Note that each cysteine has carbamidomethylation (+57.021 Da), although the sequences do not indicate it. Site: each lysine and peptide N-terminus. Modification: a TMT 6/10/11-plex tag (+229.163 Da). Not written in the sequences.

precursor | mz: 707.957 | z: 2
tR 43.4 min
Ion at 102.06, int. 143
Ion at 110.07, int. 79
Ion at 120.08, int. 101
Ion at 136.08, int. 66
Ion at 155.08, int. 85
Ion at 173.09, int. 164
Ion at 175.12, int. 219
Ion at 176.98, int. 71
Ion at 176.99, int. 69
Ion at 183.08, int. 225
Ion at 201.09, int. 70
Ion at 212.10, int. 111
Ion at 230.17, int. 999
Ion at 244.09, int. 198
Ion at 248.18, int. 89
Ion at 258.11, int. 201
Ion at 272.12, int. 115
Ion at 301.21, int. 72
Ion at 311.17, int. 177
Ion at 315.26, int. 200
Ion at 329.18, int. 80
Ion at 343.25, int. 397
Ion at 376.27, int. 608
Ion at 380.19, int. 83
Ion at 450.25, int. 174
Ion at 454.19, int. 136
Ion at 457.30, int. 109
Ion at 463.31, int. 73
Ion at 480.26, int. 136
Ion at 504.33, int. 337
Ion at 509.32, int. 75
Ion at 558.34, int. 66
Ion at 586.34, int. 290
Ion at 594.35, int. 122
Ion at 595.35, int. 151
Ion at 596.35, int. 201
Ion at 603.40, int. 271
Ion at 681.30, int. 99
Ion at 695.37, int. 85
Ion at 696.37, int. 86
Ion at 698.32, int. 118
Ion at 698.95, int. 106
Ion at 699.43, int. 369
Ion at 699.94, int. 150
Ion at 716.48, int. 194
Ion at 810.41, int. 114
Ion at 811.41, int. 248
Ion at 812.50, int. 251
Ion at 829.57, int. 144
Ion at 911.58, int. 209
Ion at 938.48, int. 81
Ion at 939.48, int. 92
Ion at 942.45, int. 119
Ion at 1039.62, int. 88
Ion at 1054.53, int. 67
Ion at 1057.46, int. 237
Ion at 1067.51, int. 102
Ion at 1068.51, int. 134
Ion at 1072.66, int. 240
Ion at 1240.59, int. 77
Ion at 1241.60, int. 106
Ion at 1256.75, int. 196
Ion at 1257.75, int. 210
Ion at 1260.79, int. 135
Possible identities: {"INELLVQK": "high, 99%"}
PTMs: only the fixed ones
Chemical formula: C59[13C]8H117N13[15N]2O17
Calculated monoisotopic mass: 1413.8961 Da
Explained intensity: 40%
Bonds covered: 7 of 7
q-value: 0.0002
Source protein: uroporphyrinogen-III C-methyltransferase (cobA, A0ABX6NLR4)
Residues: 67-74
Protein's organism: Oceanidesulfovibrio marinus
Order not shown by the fragments: none
Peak annotations: 376.27 y1, 504.33 y2, 603.40 y3, 716.48 y4, 829.57 y5, 1072.66 y7, 343.25 b1, 457.30 b2, 586.34 b3, 911.58 b6, 315.26 a1, 558.34 a3, 698.95 parent-H2O++, 102.06 imm E, 230.17 tag ion

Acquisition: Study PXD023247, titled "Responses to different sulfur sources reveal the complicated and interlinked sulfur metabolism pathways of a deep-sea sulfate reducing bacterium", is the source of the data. This one is from Oceanidesulfovibrio marinus. Sample conditions: run type: fraction series; strain: CS1; material: cells. The enzyme used for digestion was trypsin. Instrument: Q Exactive Plus; fragmentation: HCD.